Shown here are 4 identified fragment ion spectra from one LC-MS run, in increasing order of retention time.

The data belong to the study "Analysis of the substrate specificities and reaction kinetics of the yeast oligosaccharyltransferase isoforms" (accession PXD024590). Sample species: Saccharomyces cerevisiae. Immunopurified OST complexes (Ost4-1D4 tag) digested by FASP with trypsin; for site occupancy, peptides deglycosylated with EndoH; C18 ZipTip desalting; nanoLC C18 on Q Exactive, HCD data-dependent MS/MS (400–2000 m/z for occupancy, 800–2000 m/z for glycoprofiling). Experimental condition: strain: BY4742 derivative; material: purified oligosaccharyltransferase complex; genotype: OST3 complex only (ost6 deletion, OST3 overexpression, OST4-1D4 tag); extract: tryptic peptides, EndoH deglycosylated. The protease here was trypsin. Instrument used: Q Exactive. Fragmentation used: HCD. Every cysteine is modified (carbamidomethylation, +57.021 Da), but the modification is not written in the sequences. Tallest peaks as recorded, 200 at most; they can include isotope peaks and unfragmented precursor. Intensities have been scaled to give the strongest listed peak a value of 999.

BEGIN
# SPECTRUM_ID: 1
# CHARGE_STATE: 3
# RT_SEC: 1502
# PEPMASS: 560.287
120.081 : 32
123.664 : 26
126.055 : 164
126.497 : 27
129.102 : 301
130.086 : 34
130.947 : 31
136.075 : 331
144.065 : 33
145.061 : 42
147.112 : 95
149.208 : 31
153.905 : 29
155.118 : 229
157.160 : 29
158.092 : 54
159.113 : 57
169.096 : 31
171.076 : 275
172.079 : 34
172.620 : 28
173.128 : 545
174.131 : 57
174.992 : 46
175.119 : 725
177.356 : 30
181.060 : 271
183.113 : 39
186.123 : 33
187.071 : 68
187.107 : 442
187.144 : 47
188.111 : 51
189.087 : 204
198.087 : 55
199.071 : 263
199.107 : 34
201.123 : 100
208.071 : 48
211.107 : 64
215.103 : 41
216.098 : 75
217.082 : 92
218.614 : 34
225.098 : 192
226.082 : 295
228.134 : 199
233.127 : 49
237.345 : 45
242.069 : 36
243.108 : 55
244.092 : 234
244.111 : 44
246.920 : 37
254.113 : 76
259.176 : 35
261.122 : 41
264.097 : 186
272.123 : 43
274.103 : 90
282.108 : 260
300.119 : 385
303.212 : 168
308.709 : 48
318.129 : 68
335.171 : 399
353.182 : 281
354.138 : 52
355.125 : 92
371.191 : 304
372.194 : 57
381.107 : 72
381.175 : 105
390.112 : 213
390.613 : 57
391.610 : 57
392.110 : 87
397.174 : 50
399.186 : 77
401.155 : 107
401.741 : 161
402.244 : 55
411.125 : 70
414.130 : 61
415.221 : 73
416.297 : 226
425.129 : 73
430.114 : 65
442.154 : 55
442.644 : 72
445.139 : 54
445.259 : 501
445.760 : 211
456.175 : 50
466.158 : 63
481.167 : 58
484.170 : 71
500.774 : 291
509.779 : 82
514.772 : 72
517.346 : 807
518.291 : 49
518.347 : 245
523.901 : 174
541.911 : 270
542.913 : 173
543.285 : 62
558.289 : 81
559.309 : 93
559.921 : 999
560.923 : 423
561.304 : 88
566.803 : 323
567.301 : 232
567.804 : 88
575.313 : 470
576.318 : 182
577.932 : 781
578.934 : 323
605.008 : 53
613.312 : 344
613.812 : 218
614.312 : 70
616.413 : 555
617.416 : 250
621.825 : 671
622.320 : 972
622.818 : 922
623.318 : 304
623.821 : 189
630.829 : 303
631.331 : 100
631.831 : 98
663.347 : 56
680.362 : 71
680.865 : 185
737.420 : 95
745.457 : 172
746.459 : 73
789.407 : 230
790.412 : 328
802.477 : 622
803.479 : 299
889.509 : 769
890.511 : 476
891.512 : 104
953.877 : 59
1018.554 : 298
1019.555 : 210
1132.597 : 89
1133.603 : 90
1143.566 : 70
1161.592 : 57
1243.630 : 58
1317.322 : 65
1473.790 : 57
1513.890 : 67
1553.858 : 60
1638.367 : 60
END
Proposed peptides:
#1 ESTVQNESGEVTLKR picked at isotope +2	confident
Mods: none | Calculated mass: 1675.8377 Da | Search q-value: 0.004 | Residues whose order the peaks leave open: E1-S2
Fragment annotation: y1 = 175.119, y2 = 303.212, y3 = 416.297, y4 = 517.346, y4++ = 259.176, y5 = 616.413, y5++ = 308.709, y6 = 745.457, y7 = 802.477, y7++ = 401.741, y8 = 889.509, y8++ = 445.259, y9 = 1018.554, y9++ = 509.779, y10 = 1132.597, y10++ = 566.803, y11++ = 630.829, y12++ = 680.362, b2 = 217.082, b3 = 318.129, y1-NH3 = 158.092, y9-H2O++ = 500.774, y10-NH3++ = 558.289, y11-NH3 = 1243.630, y11-H2O++ = 621.825, y11-NH3++ = 622.320, b2-H2O = 199.071, b3-H2O = 300.119, b4-H2O = 399.186, a2 = 189.087, internal-SG = 145.061, internal-TV-CO = 173.128, internal-TV-H2O = 183.113, internal-GE = 187.071, internal-TV = 201.123, internal-NE-CO = 216.098, internal-NE-H2O = 226.082, internal-VQ = 228.134, internal-QN = 243.108, internal-NE = 244.092, internal-ESG = 274.103, internal-TV-CO isotope = 174.131, y7++ isotope = 402.244, y8++ isotope = 445.760, y4 isotope = 518.347, y10++ isotope = 567.301, y10++ 2nd isotope = 567.804, y5 isotope = 617.416, y11-NH3++ isotope = 622.818, y11-NH3++ 2nd isotope = 623.318, y11-NH3++ 3rd isotope = 623.821, y11++ isotope = 631.331, y11++ 2nd isotope = 631.831, y12++ isotope = 680.865, y6 isotope = 746.459, y7 isotope = 803.479, y8 isotope = 890.511, y8 2nd isotope = 891.512, y9 isotope = 1019.555, y10 isotope = 1133.603

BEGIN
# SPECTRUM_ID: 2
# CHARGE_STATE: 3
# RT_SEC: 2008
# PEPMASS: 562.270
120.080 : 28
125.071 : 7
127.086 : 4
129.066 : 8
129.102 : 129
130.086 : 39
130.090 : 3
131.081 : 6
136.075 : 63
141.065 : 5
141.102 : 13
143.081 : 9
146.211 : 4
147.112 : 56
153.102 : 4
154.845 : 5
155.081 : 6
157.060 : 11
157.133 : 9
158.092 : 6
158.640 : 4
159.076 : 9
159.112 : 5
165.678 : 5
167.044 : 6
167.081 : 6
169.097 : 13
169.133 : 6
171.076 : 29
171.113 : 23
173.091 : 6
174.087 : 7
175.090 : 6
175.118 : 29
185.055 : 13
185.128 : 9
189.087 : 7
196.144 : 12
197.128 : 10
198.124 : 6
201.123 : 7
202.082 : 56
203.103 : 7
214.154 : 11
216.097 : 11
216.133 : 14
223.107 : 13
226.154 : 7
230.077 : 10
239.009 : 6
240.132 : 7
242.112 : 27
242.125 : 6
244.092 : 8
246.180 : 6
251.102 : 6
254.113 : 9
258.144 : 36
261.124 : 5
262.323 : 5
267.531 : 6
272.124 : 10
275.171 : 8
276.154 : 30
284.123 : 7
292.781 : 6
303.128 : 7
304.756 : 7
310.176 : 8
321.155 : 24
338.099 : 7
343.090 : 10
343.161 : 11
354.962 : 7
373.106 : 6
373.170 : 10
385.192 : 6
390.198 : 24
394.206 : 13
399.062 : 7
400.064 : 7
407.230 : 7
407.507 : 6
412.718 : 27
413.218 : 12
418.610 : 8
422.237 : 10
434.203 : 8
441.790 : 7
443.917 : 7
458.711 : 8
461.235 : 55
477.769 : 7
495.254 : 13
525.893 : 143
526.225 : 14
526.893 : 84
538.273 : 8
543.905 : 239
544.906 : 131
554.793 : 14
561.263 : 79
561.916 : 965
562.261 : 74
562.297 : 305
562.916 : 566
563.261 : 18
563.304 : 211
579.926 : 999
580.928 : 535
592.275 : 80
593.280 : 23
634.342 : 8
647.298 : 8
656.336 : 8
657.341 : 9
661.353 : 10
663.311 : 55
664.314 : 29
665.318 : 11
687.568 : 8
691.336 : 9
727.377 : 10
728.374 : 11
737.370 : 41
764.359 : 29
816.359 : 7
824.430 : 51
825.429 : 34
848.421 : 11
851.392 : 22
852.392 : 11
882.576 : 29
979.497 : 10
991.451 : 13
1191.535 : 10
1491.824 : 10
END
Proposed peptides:
#1 SNTTSALGTSTAMANEK picked at isotope +1	confident
Mods: none | Calculated mass: 1682.7781 Da | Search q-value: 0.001 | Residues whose order the peaks leave open: S1-N2, T4-T9
Fragment annotation: y1 = 147.112, y2 = 276.154, y3 = 390.198, y4 = 461.235, y5 = 592.275, y6 = 663.311, y7 = 764.359, y8 = 851.392, y14++ = 691.336, b2 = 202.082, b3 = 303.128, y1-H2O = 129.102, y1-NH3 = 130.086, y2-H2O = 258.144, y3-NH3 = 373.170, y10-H2O = 991.451, b2-NH3 = 185.055, a2 = 174.087, y5 isotope = 593.280, y6 isotope = 664.314, y6 2nd isotope = 665.318, y8 isotope = 852.392

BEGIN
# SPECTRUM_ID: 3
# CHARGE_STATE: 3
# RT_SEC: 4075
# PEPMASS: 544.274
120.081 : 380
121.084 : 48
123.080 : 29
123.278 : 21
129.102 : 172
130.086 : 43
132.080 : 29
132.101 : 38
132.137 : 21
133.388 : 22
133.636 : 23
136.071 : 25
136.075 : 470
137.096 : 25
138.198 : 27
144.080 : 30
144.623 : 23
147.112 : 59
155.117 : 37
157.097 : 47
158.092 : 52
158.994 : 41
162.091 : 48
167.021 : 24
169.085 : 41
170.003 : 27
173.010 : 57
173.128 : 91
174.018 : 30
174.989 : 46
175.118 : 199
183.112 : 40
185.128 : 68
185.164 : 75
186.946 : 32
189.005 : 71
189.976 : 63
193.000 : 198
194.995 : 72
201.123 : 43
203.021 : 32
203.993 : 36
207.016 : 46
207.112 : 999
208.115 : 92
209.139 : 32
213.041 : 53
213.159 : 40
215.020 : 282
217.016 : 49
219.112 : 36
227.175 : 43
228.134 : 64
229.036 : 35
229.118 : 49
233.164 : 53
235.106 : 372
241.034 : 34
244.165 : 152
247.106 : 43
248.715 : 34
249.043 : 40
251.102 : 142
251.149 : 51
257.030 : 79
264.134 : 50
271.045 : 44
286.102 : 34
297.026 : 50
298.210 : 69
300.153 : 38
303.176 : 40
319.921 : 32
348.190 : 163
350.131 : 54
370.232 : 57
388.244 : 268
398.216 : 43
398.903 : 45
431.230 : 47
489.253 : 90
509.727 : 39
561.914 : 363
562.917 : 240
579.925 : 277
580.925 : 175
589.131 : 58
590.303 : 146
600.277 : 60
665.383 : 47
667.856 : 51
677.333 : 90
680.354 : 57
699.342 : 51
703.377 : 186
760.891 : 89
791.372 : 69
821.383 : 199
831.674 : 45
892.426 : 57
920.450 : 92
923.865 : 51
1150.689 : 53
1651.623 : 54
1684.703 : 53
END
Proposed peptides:
#1 SFIVGAYTNSTWQR picked at isotope +1	confident
Mods: none | Calculated mass: 1628.7947 Da | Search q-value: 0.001 | Residues whose order the peaks leave open: S1-F2, V4-Y7
Fragment annotation: y1 = 175.118, y2 = 303.176, y3 = 489.253, y4 = 590.303, y5 = 677.333, y6 = 791.372, y7 = 892.426, b2 = 235.106, b3 = 348.190, y1-NH3 = 158.092, a2 = 207.112, internal-VGA = 228.134, imm(F) = 120.081, imm(Y) = 136.075, imm(F) isotope = 121.084, a2 isotope = 208.115

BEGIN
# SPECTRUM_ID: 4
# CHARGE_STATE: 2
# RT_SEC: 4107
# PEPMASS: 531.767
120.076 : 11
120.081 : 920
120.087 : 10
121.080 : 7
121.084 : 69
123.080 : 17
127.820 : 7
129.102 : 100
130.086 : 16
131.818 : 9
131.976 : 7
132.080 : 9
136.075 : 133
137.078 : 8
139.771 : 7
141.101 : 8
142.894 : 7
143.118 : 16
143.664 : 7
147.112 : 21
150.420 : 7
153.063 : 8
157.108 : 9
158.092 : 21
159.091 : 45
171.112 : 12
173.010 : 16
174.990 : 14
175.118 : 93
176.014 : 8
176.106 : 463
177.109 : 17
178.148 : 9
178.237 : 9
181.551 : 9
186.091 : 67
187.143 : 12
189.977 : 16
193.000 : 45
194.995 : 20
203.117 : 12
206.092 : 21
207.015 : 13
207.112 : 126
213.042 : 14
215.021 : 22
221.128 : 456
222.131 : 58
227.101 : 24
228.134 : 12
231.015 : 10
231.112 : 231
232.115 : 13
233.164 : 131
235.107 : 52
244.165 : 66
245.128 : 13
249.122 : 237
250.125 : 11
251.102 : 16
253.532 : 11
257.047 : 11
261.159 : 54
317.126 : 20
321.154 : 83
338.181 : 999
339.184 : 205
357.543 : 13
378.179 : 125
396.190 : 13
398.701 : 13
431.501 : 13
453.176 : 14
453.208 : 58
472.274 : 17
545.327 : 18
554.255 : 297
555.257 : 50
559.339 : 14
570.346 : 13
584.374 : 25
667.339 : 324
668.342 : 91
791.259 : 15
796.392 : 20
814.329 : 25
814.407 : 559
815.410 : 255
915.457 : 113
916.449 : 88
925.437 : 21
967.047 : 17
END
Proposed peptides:
#1 FTFLTDYR	confident
Mods: none | Calculated mass: 1061.5182 Da | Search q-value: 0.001 | Residues whose order the peaks leave open: none
Fragment annotation: y1 = 175.118, y2 = 338.181, y3 = 453.208, y4 = 554.255, y5 = 667.339, y6 = 814.407, y7 = 915.457, b2 = 249.122, b3 = 396.190, y1-H2O = 157.108, y1-NH3 = 158.092, y2-NH3 = 321.154, y6-H2O = 796.392, y6-H2O++ = 398.701, b2-H2O = 231.112, b3-H2O = 378.179, a2 = 221.128, internal-FL-CO = 233.164, internal-FL = 261.159, imm(F) = 120.081, imm(Y) = 136.075, imm(F) isotope = 121.084, imm(Y) isotope = 137.078, a2 isotope = 222.131, b2-H2O isotope = 232.115, b2 isotope = 250.125, y2 isotope = 339.184, y4 isotope = 555.257, y5 isotope = 668.342, y6 isotope = 815.410